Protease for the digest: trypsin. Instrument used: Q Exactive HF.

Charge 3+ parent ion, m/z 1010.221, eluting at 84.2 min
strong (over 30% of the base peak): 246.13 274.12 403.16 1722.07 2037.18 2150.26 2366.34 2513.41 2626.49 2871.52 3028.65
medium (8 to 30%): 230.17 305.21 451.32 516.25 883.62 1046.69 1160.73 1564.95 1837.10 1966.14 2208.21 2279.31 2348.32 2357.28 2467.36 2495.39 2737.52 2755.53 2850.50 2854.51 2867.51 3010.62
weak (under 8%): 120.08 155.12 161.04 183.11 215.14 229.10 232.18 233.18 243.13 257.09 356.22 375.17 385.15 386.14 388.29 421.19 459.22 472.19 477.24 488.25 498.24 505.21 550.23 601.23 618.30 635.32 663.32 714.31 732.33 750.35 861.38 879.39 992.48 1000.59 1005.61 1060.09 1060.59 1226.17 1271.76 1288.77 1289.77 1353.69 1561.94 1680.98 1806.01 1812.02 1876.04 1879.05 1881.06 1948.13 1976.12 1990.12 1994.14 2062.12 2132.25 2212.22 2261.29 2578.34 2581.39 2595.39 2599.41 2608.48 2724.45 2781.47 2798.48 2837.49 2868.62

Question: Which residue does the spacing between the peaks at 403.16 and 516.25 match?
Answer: Subtraction gives 113.09, which matches the residue mass of leucine or isoleucine (L/I) (113.08).

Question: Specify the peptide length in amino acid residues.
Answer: 17 amino acid residues.

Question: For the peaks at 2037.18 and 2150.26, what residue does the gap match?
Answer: gap=113.08; residue=leucine or isoleucine (L/I); residue mass=113.08

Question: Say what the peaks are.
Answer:
mz,ion
451.32,y1
883.62,y2
1046.69,y3
1160.73,y4
1289.77,y5
1722.07,y6
1837.10,y7
1966.14,y8
2037.18,y9
2150.26,y10
2279.31,y11
2366.34,y12
2513.41,y13
2626.49,y14
2755.53,y15
2868.62,y16
274.12,b2
403.16,b3
516.25,b4
663.32,b5
750.35,b6
879.39,b7
992.48,b8
2578.34,b16
1271.76,y5-H2O
1948.13,y8-H2O
2132.25,y10-H2O
2261.29,y11-H2O
2348.32,y12-H2O
2495.39,y13-H2O
2608.48,y14-H2O
2737.52,y15-H2O
385.15,b3-H2O
498.24,b4-H2O
732.33,b6-H2O
861.38,b7-H2O
246.13,a2
375.17,a3
488.25,a4
635.32,a5
3028.65,p
215.14,internal LE-CO
243.13,internal LE
356.22,internal LEL
477.24,internal ELFS
120.08,imm(F)
305.21,cleaved tag

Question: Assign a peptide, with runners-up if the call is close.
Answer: {"C[Carbamidomethyl]LELFSELAEDK[TMTpro]ENYK[TMTpro]K[TMTpro]": "99%"}

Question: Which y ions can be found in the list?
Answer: y1, y2, y3, y4, y5, y6, y7, y8, y9, y10, y11, y12, y13, y14, y15 and y16.